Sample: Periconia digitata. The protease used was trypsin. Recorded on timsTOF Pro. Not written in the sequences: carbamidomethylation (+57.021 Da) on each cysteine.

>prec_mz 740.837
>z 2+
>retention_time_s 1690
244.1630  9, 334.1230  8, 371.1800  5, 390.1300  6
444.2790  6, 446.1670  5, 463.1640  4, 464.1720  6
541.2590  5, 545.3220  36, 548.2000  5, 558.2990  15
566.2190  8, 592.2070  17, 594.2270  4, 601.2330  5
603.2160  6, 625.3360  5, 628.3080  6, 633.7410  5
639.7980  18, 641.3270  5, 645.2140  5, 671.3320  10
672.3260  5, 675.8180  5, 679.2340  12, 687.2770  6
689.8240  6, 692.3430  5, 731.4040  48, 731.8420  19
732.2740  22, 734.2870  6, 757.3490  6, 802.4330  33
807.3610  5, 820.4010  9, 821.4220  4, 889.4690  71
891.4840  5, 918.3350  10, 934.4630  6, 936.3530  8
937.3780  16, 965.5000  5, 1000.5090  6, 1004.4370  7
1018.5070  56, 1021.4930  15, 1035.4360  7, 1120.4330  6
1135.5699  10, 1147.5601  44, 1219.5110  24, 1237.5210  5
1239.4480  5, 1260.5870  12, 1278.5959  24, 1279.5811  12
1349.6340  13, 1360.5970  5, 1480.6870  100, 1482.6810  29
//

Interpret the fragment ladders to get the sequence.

Precursor record: m/z 740.837 | charge 2+ | neutral mass 1479.659 Da.

y series, C-terminal residue first, counted from water plus a proton (19.018):
y2 244.1630: +225.1452 = a gap consistent with K + P
y4 444.2790: +200.1160 = a gap consistent with L/I + S, or T + V
y5 545.3220: +101.0430 = T
y6 731.4040: +186.0820 = W
y7 802.4330: +71.0290 = A
y8 889.4690: +87.0360 = S
y9 1018.5070: +129.0380 = E
y10 1147.5601: +129.0531 = E
y11 1278.5959: +131.0358 = M
y12 1349.6340: +71.0381 = A
Step from the last y ion to MH+: 131.03 = M

In the b series, reading runs from the N-terminus and begins at a proton (1.007):
b? 334.1230: +333.1157 = a gap consistent with M(+15.99) + W
b? 463.1640: +129.0410 = E
b? 592.2070: +129.0430 = E
b? 679.2340: +87.0270 = S
b? 936.3530: +257.1190 = a gap consistent with A + W, or E + K, or E + Q
b? 1237.5210: +301.1680 = an unread stretch
Delta mass, final b ion to full peptide (MH+ minus water): 225.14 = a gap consistent with K + P

So far the sequence reads MAMEESAWT{200.1160}{225.1452}, with masses in place of the unread parts.

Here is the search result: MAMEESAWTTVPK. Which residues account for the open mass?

200.1160 = TV (calculated 200.116)
225.1452 = PK (calculated 225.148)
Peptide mass: 1479.674 Da (calculated).

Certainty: 0.99
Identified fragments:
- y2, 244.1630
- b3, 334.1230
- MEE internal, 390.1300
- y4, 444.2790
- b4, 463.1640
- y5, 545.3220
- b5, 592.2070
- y11^2, 639.7980
- b6, 679.2340
- y6, 731.4040
- parent-H2O^2, 731.8420
- b7-H2O, 732.2740
- y7, 802.4330
- y8, 889.4690
- b8-H2O, 918.3350
- b8, 936.3530
- y9-H2O, 1000.5090
- y9, 1018.5070
- b10-H2O, 1120.4330
- y10, 1147.5601
- b11-H2O, 1219.5110
- b11, 1237.5210
- y11-H2O, 1260.5870
- y11, 1278.5959
- y12, 1349.6340